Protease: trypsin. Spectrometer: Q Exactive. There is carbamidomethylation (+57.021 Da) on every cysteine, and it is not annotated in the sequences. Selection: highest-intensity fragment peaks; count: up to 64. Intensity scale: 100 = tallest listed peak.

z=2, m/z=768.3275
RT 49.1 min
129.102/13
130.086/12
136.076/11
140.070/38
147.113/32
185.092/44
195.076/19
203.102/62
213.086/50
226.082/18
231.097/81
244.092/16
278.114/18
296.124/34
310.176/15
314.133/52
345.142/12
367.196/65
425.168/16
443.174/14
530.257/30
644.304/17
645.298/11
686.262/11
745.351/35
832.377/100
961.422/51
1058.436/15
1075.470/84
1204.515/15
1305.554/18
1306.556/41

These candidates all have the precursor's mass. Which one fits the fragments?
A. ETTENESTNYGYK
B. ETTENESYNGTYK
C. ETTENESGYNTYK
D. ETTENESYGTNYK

Choice A (ETTENESTNYGYK).

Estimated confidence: secure, 99%
Ions assigned: 129.102 [y1-H2O], 130.086 [y1-NH3], 136.076 [Y immonium], 147.113 [y1], 203.102 [a2], 213.086 [b2-H2O], 226.082 [int. EN-H2O], 231.097 [b2], 244.092 [int. EN], 278.114 [int. NY], 310.176 [y2], 314.133 [b3-H2O], 345.142 [int. TEN], 367.196 [y3], 443.174 [b4-H2O], 530.257 [y4], 644.304 [y5], 686.262 [b6-H2O], 745.351 [y6], 832.377 [y7], 961.422 [y8], 1058.436 [y9-NH3], 1075.470 [y9], 1204.515 [y10], 1305.554 [y11]